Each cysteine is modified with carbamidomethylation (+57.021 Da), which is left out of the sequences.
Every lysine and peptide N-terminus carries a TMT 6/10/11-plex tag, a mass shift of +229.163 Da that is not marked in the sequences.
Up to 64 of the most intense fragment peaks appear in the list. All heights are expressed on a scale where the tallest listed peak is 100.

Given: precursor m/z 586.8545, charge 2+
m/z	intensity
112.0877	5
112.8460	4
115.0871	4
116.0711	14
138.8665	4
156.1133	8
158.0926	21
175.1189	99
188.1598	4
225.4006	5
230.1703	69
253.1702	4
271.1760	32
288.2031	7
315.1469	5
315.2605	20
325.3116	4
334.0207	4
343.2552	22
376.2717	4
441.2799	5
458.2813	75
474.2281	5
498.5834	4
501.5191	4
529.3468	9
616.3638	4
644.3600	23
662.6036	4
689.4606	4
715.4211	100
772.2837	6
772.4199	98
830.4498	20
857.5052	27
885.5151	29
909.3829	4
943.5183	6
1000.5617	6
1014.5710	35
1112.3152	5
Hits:
1. LDWAGLLR (prob. 99%)
Mods: only the fixed ones
Precursor error: +2.4 ppm
Species: Homo sapiens
Measured neutral mass: 1171.694 Da
Peptide ends: one end was not made by the enzyme
Order taken from the database: A4-G5
Ions assigned: 175.1189: y(1) | 288.2031: y(2) | 529.3468: y(5) | 715.4211: y(6) | 830.4498: y(7) | 343.2552: b(1) | 458.2813: b(2) | 644.3600: b(3) | 772.4199: b(5) | 158.0926: y(1)-NH3 | 271.1760: y(2)-NH3 | 441.2799: y(4)-NH3 | 315.2605: a(1) | 616.3638: a(3) | 315.1469: int. WAG | 112.0877: immonium R-NH3 | 230.1703: cleaved tag

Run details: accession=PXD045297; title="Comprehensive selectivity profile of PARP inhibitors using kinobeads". The material is from Homo sapiens. Sample details: material: lysate mix of HEK293, K-562, HepG2 cells and placenta; method: kinobeads pull-down, TMT labelled. The enzyme used for digestion was trypsin.